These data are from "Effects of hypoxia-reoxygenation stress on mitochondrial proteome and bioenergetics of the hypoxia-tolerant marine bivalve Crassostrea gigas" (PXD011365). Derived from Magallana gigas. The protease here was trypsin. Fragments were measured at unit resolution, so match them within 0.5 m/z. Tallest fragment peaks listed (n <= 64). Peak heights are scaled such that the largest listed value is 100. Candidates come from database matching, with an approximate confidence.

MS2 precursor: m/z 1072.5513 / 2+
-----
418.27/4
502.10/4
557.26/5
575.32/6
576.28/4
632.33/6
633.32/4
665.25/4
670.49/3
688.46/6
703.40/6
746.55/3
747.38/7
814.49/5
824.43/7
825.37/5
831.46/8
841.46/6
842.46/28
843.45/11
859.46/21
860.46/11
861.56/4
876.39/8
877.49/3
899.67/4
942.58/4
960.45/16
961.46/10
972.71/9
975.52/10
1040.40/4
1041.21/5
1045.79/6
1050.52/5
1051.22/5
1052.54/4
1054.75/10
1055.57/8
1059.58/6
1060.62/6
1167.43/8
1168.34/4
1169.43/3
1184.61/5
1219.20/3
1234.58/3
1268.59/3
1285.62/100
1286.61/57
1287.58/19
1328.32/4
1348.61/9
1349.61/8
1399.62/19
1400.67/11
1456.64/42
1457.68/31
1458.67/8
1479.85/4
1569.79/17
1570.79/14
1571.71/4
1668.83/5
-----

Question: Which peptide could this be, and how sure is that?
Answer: ISFQVLGNPEVEQADVSSPK, high, 99%

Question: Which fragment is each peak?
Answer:
y4	418.27
b5-H2O	557.26
b5	575.32
y6	632.33
b6-H2O	670.49
b6	688.46
y7	703.40
b8-H2O	841.46
b8-NH3	842.46
b8-NH3 13C	843.45
b8	859.46
b8 13C	860.46
y9	960.45
y9 13C	961.46
y18++	972.71
y10	1059.58
b11	1184.61
y12-NH3	1268.59
y12	1285.62
y12 13C	1286.61
y13	1399.62
y13 13C	1400.67
y14	1456.64
y14 13C	1457.68
y15	1569.79
y15 13C	1570.79
y16	1668.83

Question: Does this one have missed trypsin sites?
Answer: Count: 0.

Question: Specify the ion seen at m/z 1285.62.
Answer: You are looking at y12 at m/z 1285.62, which corresponds to the last 12 residues (PEVEQADVSSPK), charge 1+.

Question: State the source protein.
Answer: Nardilysin (A0A8W8J0G1), residues 940 to 959.

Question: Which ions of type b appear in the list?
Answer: b5, b6, b8 and b11.